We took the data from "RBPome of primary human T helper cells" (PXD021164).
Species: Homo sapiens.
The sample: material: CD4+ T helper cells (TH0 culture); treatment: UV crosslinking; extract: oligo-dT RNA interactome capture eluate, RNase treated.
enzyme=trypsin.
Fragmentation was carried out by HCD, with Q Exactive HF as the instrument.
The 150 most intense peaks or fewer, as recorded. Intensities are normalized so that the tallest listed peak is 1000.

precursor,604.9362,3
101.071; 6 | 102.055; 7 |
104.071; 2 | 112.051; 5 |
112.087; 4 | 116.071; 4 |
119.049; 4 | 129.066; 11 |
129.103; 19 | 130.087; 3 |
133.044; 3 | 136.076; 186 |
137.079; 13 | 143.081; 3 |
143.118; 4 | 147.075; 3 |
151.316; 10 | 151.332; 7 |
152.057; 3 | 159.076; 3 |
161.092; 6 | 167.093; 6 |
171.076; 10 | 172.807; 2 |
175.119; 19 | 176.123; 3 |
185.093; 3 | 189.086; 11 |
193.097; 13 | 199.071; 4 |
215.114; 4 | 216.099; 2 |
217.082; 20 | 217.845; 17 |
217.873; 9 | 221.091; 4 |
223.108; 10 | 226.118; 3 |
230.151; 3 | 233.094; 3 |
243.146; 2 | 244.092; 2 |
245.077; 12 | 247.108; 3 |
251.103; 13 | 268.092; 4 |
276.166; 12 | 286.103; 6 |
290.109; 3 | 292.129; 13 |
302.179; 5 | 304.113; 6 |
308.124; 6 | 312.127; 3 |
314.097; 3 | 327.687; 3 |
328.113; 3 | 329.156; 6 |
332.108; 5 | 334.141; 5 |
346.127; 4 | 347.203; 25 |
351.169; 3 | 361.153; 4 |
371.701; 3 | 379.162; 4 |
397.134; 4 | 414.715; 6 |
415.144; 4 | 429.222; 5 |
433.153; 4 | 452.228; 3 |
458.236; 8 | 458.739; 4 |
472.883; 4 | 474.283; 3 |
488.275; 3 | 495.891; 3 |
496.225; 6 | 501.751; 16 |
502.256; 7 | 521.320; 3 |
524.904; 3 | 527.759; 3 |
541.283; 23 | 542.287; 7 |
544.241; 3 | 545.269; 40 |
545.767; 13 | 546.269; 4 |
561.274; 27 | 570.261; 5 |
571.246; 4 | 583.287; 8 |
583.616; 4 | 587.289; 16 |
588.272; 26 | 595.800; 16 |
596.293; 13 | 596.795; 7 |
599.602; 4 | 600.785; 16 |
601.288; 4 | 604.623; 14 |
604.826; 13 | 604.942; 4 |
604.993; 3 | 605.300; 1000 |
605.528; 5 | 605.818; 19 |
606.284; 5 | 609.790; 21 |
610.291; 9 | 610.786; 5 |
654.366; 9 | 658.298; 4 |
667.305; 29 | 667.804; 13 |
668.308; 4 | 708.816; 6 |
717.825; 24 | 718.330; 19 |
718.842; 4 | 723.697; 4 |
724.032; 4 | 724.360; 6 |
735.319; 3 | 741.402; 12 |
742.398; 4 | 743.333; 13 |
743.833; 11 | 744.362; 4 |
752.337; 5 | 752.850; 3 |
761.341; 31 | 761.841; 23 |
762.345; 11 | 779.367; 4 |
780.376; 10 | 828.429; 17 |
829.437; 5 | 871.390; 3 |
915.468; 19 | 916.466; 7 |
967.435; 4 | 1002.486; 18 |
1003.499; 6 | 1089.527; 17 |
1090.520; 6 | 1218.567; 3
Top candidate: AGYSTDESSSSSLH[+57.0215]ATR 0.90
Modified residues: carbamidomethylation on H14
Share of listed intensity explained: 39%
Backbone bonds with an ion: 16 of 16
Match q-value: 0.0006
From protein: RNA-binding protein FXR2 (FXR2, P51116)
Location: 407-423
Observed mass: 1811.787 Da
Order not fixed by the main ion series: none
Annotated peaks:
  101.07 a2
  102.06 immonium E
  112.09 immonium R-17
  129.07 b2
  136.08 immonium Y
  137.08 immonium Y M+1
  161.09 internal ST-28
  171.08 internal ST-18
  175.12 y1
  176.12 y1 M+1
  189.09 internal ST
  193.10 internal GY-28
  199.07 internal TD-18
  217.08 internal TD
  221.09 internal GY
  223.11 internal YS-28
  233.09 internal YS-18
  245.08 internal DE
  251.10 internal YS
  276.17 y2
  286.10 internal STD-18
  292.13 b3
  304.11 internal STD
  308.12 internal GYS
  314.10 internal DES-18
  327.69 y5^2
  328.11 internal TDE-18
  332.11 internal DES
  346.13 internal TDE
  347.20 y3
  351.17 a4
  361.15 b4-18
  379.16 b4
  414.72 y7^2
  433.15 internal STDE
  458.24 y8^2
  458.74 y8^2 M+1
  501.75 y9^2
  502.26 y9^2 M+1
  541.28 y4
  542.29 y4 M+1
  545.27 y10^2
  545.77 y10^2 M+1
  546.27 y10^2 M+2
  600.79 y11-18^2
  601.29 y11-18^2 M+1
  604.94 precursor^3
  609.79 y11^2
  610.29 y11^2 M+1
  610.79 y11^2 M+2
  654.37 y5
  658.30 y12-18^2
  667.31 y12^2
  667.80 y12^2 M+1
  668.31 y12^2 M+2
  708.82 y13-18^2
  717.83 y13^2
  718.33 y13^2 M+1
  741.40 y6
  742.40 y6 M+1
  752.34 y14-18^2
  761.34 y14^2
  761.84 y14^2 M+1
  762.35 y14^2 M+2
  828.43 y7
  829.44 y7 M+1
  871.39 y16^2
  915.47 y8
  916.47 y8 M+1
  1002.49 y9
  1089.53 y10
  1218.57 y11